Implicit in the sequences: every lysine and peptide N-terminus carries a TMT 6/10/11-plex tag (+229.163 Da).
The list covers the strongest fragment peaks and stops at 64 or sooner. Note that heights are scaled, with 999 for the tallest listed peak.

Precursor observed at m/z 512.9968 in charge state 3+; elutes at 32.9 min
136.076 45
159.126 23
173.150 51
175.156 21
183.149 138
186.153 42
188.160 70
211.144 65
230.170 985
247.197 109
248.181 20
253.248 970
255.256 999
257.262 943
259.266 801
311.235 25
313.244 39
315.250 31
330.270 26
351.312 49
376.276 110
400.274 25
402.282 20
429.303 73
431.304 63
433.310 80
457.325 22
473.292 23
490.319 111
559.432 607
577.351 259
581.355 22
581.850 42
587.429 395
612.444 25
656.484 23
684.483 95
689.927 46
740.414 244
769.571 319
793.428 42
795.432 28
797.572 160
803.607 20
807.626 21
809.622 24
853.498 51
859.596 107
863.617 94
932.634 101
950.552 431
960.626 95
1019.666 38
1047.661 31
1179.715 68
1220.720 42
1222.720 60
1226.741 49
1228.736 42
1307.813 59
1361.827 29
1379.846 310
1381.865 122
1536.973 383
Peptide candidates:
1. KPIYSNK (prob. 0.99)
Mods: only the fixed ones; Chemical formula: C63[13C]12H124N13[15N]3O17; Intensity explained: 43%; Organism: Pisum sativum; Observed mass: 1535.969 Da
Assigned peaks:
- 136.076: Imm-Y
- 230.170: cleaved tag
- 376.276: y1
- 473.292: y2-NH3
- 490.319: y2
- 559.432: a1
- 577.351: y3
- 581.355: b6²⁺
- 587.429: b1
- 656.484: a2
- 684.483: b2
- 740.414: y4
- 769.571: a3
- 797.572: b3
- 853.498: y5
- 932.634: a4
- 950.552: y6
- 960.626: b4
- 1019.666: a5
- 1047.661: b5
- 1536.973: p

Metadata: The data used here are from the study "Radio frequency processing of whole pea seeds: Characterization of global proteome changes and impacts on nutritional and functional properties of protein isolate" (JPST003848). Organism(s): Lathyrus oleraceus subsp. oleraceus. Sample details: material: seed protein isolate. Proteins were digested with trypsin. Acquired on Q Exactive.